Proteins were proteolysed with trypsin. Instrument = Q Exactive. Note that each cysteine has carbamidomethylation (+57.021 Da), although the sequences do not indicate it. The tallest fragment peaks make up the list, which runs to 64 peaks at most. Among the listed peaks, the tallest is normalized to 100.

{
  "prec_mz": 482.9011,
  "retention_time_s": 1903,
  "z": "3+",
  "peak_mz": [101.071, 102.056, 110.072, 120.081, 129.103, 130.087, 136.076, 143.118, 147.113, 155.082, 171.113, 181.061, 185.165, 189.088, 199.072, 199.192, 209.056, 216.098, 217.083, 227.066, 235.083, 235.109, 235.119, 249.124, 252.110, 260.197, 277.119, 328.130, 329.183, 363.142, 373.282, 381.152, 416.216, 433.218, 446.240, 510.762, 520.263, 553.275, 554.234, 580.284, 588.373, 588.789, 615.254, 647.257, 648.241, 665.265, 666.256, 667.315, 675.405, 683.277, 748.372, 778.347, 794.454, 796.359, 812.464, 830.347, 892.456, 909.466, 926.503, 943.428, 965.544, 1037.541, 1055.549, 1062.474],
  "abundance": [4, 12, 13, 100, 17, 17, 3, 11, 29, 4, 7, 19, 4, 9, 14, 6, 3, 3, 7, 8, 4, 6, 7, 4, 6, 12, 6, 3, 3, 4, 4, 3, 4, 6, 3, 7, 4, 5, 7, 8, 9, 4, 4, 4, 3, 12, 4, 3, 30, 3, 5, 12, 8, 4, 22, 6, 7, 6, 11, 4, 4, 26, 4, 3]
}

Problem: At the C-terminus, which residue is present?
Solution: The residue is lysine (K).

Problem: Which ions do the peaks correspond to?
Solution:
- y1, 147.113
- y2, 260.197
- y3, 373.282
- y5, 588.373
- y6, 675.405
- y7, 812.464
- y8, 926.503
- y9, 1055.549
- y1-H2O, 129.103
- y1-NH3, 130.087
- y7-H2O, 794.454
- y9-H2O, 1037.541
- b2-H2O, 227.066
- a1, 102.056
- a2, 217.083
- internal SQ, 216.098
- internal FE-CO, 249.124
- internal NH, 252.110
- internal FE, 277.119
- internal SQI, 329.183
- internal ENH-H2O, 363.142
- internal ENH, 381.152
- internal SSQI, 416.216
- Q immonium, 101.071
- H immonium, 110.072
- F immonium, 120.081

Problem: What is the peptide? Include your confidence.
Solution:
1. EDFENHSSQIIK (confidence 99%)

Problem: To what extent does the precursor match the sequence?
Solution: The m/z should be 482.9002 in theory, so the error is +1.9 ppm.

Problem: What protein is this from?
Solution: Cyclic nucleotide-binding domain protein (FUT82_04460, A0A0B7GSZ0, Treponema phagedenis), residues 108 to 119.